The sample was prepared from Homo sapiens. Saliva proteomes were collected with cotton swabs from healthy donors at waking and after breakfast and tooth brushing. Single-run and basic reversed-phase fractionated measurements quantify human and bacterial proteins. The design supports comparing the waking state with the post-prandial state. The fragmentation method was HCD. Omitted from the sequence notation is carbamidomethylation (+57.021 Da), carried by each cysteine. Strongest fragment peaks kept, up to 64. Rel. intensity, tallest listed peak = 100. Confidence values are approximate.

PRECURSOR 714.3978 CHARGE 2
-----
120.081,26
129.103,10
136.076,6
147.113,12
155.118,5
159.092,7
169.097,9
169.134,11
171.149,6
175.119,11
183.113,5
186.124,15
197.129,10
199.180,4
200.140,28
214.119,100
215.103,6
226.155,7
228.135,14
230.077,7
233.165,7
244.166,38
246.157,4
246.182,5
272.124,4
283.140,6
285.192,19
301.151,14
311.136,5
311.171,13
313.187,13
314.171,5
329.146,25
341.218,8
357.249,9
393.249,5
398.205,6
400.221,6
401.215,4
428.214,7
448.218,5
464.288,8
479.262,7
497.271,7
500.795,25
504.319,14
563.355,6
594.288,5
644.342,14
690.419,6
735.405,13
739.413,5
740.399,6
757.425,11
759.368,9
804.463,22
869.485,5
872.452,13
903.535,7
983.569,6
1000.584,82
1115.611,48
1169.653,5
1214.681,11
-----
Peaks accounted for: b3 at 214.119, y9 at 1000.584, y10 at 1115.611, y2 at 244.166, imm F at 120.081, y9++ at 500.795, y7 at 804.463, a4 at 285.192, a3 at 186.124, internal-VNS at 301.151, y4 at 504.319, internal-PVNSVF at 644.342, internal-PVN at 311.171, b4 at 313.187, y1 at 147.113, internal-PV-CO at 169.134, y11 at 1214.681, y1-H2O at 129.103, internal-PV at 197.129, y3 at 357.249, y2-H2O at 226.155, y8 at 903.535, internal-PVNSV at 497.271, b5 at 428.214, internal-PVNS at 398.205, a5 at 400.221, internal-VD at 215.103, internal-VNS-H2O at 283.140, y6 at 690.419, internal-VVD at 314.171, internal-NSVF at 448.218
Shortlist:
1) GGVVDPVNSVFLPK - confident, 99%
Calculated mass: 1426.7820 Da
Protein match: Desmoplakin (DSP, P15924)
Residues: 2132-2145
Protein's organism: Homo sapiens